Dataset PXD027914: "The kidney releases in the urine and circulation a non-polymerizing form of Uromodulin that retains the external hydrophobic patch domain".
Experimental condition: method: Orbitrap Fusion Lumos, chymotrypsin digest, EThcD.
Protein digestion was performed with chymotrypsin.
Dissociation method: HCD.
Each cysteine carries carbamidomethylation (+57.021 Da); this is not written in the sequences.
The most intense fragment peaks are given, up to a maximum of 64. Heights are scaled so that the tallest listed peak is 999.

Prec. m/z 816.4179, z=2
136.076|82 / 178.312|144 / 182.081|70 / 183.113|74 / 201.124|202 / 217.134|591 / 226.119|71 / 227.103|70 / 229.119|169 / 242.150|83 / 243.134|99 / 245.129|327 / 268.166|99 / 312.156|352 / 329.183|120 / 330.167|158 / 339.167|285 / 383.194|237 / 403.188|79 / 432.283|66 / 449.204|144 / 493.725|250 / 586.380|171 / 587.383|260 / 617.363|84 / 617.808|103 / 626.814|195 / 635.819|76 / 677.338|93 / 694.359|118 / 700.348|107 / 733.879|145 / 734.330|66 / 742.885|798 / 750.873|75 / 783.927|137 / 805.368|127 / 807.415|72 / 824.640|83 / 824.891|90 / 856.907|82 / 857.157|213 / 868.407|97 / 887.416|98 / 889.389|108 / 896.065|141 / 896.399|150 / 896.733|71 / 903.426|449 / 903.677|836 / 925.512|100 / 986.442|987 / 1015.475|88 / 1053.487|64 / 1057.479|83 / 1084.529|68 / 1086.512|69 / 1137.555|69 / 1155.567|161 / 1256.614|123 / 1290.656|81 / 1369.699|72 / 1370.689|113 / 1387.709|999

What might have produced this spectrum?
* FPPSSEELQANKATL | 99%

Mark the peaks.
432.28,y4
617.36,y6
1290.66,y12
1387.71,y13
694.36,y13++
742.89,y14++
245.13,b2
887.42,b8
1015.48,b9
1086.51,b10
700.35,b13++
750.87,b14++
1369.70,y13-H2O
1370.69,y13-NH3
733.88,y14-H2O++
217.13,a2
807.42,p-H2O++

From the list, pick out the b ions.
b2, b8, b9, b10, b13 and b14.

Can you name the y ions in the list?
y4, y6, y12, y13 and y14.